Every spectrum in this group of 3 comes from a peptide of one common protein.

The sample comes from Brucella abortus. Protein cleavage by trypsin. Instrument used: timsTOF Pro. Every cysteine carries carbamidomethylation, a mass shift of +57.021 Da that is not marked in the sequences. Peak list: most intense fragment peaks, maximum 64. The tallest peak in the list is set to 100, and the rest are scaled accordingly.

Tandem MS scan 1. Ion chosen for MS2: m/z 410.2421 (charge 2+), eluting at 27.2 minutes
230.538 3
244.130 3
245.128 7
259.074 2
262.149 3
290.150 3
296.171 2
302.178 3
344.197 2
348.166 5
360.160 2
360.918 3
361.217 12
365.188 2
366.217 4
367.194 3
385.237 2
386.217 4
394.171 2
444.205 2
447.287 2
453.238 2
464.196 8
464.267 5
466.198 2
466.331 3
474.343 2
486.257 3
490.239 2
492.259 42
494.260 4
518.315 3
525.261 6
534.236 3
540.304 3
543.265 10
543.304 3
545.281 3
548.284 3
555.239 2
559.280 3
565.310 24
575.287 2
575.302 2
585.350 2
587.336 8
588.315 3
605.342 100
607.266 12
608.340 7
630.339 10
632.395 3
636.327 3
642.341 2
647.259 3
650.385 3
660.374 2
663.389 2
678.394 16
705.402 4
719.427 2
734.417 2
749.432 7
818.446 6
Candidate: TLLMVSR
Confidence: near certain, 98%
Fragment assignments: y2-17 (245.128); y2 (262.149); y3-17 (344.197); y3 (361.217); y4 (492.259); y5-18 (587.336); y5-17 (588.315); y5 (605.342)

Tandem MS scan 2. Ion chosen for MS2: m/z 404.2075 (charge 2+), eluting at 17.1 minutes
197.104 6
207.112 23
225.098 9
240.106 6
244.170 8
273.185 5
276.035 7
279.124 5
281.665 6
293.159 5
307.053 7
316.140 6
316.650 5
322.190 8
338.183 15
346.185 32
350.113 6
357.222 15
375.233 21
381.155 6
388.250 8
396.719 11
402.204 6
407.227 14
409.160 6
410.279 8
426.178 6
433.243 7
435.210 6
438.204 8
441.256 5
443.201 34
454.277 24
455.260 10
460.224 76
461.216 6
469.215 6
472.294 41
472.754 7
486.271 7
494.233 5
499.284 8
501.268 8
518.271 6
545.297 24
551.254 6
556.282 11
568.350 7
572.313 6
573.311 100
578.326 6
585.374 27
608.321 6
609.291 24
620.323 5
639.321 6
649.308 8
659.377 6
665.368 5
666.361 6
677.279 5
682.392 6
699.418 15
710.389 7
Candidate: SFLNGNR
Confidence: very likely, 90%
Fragment assignments: a2 (207.112); y3 (346.185); y4-17 (443.201); y4 (460.224); y5-17 (556.282); y5 (573.311)

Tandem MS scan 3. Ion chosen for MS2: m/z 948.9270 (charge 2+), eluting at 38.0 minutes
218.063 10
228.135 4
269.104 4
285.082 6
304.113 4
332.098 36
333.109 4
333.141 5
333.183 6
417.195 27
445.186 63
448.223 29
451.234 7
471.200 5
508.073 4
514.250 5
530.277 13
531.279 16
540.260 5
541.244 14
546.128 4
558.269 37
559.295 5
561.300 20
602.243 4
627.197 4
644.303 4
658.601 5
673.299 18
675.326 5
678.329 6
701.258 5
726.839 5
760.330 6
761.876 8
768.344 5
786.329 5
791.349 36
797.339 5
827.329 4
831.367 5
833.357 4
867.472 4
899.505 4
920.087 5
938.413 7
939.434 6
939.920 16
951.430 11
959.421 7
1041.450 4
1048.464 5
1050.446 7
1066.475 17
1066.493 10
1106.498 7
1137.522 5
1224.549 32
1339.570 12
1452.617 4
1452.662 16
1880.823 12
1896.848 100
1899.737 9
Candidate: GCNIIDSAQFDDLDTGR
Confidence: near certain, 99%
Fragment assignments: b2 (218.063); internal NI (228.135); a3 (304.113); b3 (332.098); y3 (333.183); b4 (445.186); y4 (448.223); a5 (530.277); b5-18 (540.260); b5-17 (541.244); b5 (558.269); y5 (561.300); b6 (673.299); y13^2+ (726.839); b7 (760.330); y7 (791.349); b8 (831.367); y8 (938.413); precursor-18^2+ (939.920); b9 (959.421); y9-18 (1048.464); y9 (1066.475); b10 (1106.498); y10 (1137.522); y11 (1224.549); y12 (1339.570); y13 (1452.662); precursor (1896.848)

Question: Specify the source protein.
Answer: Formyltetrahydrofolate deformylase (purU, Q579C8).

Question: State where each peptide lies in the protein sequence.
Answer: GCNIIDSAQFDDLDTGR (28-44), TLLMVSR (88-94), SFLNGNR (271-277).

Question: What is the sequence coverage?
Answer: Residues covered: 31; residues in the protein: 294; coverage: 11%.